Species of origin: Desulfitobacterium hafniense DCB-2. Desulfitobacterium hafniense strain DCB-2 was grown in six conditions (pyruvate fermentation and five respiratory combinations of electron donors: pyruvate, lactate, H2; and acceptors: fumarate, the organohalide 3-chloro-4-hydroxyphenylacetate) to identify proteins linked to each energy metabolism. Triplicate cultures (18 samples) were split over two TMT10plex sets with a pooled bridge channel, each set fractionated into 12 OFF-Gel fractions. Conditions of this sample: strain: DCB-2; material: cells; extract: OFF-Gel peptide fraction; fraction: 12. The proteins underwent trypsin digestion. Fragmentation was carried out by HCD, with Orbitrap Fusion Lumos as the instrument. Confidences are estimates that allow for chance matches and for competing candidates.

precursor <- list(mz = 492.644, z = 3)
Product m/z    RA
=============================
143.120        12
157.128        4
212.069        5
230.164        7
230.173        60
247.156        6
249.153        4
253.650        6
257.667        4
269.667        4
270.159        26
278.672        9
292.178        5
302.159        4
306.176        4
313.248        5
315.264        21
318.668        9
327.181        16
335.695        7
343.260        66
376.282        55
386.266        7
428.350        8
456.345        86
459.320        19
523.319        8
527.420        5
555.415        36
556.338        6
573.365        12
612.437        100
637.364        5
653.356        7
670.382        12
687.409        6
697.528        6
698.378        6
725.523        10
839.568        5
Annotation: 376.282: y1 +K(tmt), 523.319: y2 +M(ox), 637.364: y3 +N, 343.260: b1 +(tmt)-I, 456.345: b2 +L, 555.415: b3 +V, 612.437: b4 +G, 725.523: b5 +I, 839.568: b6 +N, 459.320: y2-CH4SO, 253.650: y2-NH3++, 573.365: y3-CH4SO, 687.409: y4-CH4SO, 315.264: a1, 428.350: a2, 527.420: a3, 697.528: a5, 230.173: intact tag
Rank 1: (tmt)-ILVGINNM(ox)K(tmt) (0.99)
Elemental formula: C60[13C]8H120N14[15N]2O17S | Intensity explained: 75% | Cleavages seen: 8 of 8 | Species: Desulfitobacterium hafniense | Measured neutral mass: 1474.910 Da | Order not shown by the fragments: none